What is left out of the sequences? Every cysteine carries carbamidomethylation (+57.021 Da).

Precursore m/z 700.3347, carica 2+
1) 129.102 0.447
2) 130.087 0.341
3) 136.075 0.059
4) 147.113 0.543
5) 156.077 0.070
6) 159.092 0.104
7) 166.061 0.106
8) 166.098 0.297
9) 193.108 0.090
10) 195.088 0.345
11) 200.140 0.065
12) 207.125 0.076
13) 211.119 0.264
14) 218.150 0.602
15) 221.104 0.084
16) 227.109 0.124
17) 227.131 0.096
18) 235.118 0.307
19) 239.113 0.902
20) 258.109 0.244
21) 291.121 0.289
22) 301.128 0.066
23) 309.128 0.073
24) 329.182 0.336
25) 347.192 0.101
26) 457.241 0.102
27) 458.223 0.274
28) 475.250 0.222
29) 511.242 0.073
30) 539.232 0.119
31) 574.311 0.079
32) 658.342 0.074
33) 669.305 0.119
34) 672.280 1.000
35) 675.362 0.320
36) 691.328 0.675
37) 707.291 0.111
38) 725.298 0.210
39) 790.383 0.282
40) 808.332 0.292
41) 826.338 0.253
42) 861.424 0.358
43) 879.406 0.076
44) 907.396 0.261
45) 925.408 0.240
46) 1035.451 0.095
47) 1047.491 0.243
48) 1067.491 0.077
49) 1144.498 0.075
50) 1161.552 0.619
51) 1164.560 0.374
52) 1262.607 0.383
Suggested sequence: HTNWADTVQEAK
How sure: secure
Mods: none
Formula: C60H90N18O21
Theoretical neutral mass: 1398.6528 Da
Mass error: +1.5 ppm
Cleavages seen: 11 of 11
Precursor neutral mass: 1398.655 Da
Residues whose order the peaks leave open: none
Peak identities: {"147.113": "y1", "218.150": "y2", "347.192": "y3", "475.250": "y4", "574.311": "y5", "675.362": "y6", "790.383": "y7", "861.424": "y8", "1047.491": "y9", "1161.552": "y10", "1262.607": "y11", "239.113": "b2", "539.232": "b4", "725.298": "b6", "826.338": "b7", "925.408": "b8", "129.102": "y1-H2O", "130.087": "y1-NH3", "200.140": "y2-H2O", "329.182": "y3-H2O", "457.241": "y4-H2O", "458.223": "y4-NH3", "658.342": "y6-NH3", "221.104": "b2-H2O", "707.291": "b6-H2O", "808.332": "b7-H2O", "907.396": "b8-H2O", "1035.451": "b9-H2O", "211.119": "a2", "511.242": "a4", "691.328": "parent-H2O 2+", "258.109": "internal QE", "301.128": "internal NW", "159.092": "immonium W"}

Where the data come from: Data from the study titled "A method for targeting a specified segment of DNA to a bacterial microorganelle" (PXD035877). The sample was prepared from Escherichia coli. Strep-Tactin XT affinity-purified microcompartments separated by SDS-PAGE; ~5 mm gel bands reduced, alkylated, trypsin digested; nano C18 LC with NanoMate electrospray, Bruker solariX XR FT-ICR, HCD MS/MS, Sequest HT search. Protein digestion was performed with trypsin. Dissociation method: HCD.